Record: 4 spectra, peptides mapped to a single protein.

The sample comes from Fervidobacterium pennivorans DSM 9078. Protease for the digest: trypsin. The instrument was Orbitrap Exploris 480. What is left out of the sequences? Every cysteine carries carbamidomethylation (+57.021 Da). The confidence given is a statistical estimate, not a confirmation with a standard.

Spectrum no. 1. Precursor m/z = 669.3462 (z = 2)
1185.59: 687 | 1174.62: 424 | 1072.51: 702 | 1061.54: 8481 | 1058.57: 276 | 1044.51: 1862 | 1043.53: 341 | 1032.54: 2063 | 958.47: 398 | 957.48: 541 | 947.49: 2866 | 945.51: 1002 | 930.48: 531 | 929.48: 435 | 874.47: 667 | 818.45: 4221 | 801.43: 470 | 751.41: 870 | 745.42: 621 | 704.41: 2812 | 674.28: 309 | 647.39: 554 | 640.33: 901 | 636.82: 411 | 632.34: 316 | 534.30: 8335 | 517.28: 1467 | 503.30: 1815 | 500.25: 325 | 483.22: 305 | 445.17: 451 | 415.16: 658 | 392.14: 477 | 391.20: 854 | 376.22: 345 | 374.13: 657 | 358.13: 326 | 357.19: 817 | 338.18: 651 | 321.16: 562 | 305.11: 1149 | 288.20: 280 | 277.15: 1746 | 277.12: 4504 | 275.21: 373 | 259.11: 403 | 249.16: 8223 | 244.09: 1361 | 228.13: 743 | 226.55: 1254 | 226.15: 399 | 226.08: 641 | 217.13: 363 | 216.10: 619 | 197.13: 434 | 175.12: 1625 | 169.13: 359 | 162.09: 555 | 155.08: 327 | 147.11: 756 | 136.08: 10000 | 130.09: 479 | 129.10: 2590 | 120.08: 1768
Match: YINENGIPVYR (very strong, 99%)
Fragment assignments: 136.08 (Imm-Y), 169.13 (PV-CO internal), 175.12 (y1), 197.13 (PV internal), 216.10 (NE-CO internal), 226.08 (NE-H2O internal), 228.13 (IN internal), 244.09 (NE internal), 249.16 (a2), 277.15 (b2), 321.16 (y2-NH3), 338.18 (y2), 358.13 (NEN internal), 391.20 (b3), 415.16 (NENG internal), 517.28 (y4-NH3), 534.30 (y4), 647.39 (y5), 674.28 (b6-NH3), 704.41 (y6), 801.43 (y7-NH3), 818.45 (y7), 929.48 (y8-H2O), 947.49 (y8), 1043.53 (y9-H2O), 1044.51 (y9-NH3), 1061.54 (y9), 1174.62 (y10)

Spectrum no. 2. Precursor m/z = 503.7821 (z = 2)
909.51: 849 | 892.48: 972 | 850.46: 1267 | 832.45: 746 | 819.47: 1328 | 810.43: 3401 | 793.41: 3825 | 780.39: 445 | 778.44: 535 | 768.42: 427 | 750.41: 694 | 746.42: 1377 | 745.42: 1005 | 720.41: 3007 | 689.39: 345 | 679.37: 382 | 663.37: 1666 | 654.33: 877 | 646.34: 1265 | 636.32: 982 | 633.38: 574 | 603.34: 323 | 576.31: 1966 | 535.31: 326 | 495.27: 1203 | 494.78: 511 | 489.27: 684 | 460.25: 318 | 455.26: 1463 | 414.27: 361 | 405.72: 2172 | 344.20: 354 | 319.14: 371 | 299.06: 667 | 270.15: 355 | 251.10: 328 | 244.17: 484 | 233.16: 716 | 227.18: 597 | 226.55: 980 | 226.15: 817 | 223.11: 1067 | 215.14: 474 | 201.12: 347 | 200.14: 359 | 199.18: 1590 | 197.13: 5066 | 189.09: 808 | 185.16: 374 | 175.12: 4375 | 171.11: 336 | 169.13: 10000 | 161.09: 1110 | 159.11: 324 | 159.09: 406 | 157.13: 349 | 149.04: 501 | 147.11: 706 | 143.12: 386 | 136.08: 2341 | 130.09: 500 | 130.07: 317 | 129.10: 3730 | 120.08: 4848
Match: PVFGAFGRR (very strong, 98%)
Fragment assignments: 120.08 (Imm-F), 169.13 (a2), 175.12 (y1), 197.13 (b2), 344.20 (b3), 405.72 (y7^2), 455.26 (y8^2), 494.78 (prec-H2O^2), 495.27 (prec-NH3^2), 535.31 (y4), 646.34 (y6-NH3), 663.37 (y6), 793.41 (y7-NH3), 810.43 (y7), 832.45 (b8), 892.48 (y8-NH3), 909.51 (y8)

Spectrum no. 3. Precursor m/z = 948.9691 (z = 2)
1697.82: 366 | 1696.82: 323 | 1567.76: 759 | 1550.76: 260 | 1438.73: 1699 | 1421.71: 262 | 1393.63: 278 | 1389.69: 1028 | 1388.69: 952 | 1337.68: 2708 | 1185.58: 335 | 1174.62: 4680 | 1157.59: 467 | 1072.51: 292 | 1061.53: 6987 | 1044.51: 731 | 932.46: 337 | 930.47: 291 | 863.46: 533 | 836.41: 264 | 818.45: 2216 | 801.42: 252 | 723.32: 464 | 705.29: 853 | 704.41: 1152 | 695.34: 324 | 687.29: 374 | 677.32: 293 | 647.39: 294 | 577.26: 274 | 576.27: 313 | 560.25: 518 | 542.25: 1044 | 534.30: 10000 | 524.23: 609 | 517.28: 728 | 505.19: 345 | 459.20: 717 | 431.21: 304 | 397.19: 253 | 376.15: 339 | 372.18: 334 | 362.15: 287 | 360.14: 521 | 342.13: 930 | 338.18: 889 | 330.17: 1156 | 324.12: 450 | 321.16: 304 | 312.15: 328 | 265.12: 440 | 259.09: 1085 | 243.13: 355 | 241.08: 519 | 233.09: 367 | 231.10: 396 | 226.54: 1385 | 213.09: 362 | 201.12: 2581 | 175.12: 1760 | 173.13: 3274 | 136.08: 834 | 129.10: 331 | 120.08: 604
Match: SLEETYINENGIPVYR (very strong, 99%)
Fragment assignments: 136.08 (Imm-Y), 173.13 (a2), 175.12 (y1), 201.12 (b2), 213.09 (ET-H2O internal), 231.10 (ET internal), 241.08 (EE-H2O internal), 243.13 (LE internal), 259.09 (EE internal), 265.12 (TY internal), 312.15 (b3-H2O), 321.16 (y2-NH3), 330.17 (b3), 338.18 (y2), 342.13 (EET-H2O internal), 360.14 (EET internal), 372.18 (LEE internal), 431.21 (a4), 459.20 (b4), 517.28 (y4-NH3), 534.30 (y4), 542.25 (b5-H2O), 560.25 (b5), 647.39 (y5), 704.41 (y6), 723.32 (b6), 801.42 (y7-NH3), 818.45 (y7), 836.41 (b7), 930.47 (y8-NH3), 1044.51 (y9-NH3), 1061.53 (y9), 1157.59 (y10-NH3), 1174.62 (y10), 1337.68 (y11), 1421.71 (y12-NH3), 1438.73 (y12), 1550.76 (y13-NH3), 1567.76 (y13), 1696.82 (y14), 1697.82 (y14 13C)

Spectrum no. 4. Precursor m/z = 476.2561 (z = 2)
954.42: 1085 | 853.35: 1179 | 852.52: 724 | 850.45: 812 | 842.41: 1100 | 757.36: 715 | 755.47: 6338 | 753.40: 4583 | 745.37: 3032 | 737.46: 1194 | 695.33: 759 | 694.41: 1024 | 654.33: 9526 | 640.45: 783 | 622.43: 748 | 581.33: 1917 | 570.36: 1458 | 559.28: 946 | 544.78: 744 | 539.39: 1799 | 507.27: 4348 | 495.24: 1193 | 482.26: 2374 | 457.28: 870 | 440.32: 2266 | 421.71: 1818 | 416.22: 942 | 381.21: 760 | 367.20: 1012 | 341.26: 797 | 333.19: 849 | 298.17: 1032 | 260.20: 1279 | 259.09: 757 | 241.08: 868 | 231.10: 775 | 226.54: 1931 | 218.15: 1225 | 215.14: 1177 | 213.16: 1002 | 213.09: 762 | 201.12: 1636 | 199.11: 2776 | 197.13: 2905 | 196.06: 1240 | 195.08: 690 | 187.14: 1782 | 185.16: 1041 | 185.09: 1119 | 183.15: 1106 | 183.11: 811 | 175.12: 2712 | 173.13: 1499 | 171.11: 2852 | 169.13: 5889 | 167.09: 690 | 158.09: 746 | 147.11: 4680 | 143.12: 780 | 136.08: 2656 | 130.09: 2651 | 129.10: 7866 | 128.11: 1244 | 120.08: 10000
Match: TPVFGAFGR (very strong, 99%)
Fragment assignments: 120.08 (Imm-F), 158.09 (y1-NH3), 171.11 (a2), 175.12 (y1), 199.11 (b2), 298.17 (b3), 507.27 (y5), 654.33 (y6), 753.40 (y7), 850.45 (y8)

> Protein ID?
Glycosyltransferase (Ferpe_0109, H9U9S8).

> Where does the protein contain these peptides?
SLEETYINENGIPVYR (53-68), YINENGIPVYR (58-68), TPVFGAFGR (70-78), PVFGAFGRR (71-79).

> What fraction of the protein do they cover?
6% of the sequence (26 out of 401 residues).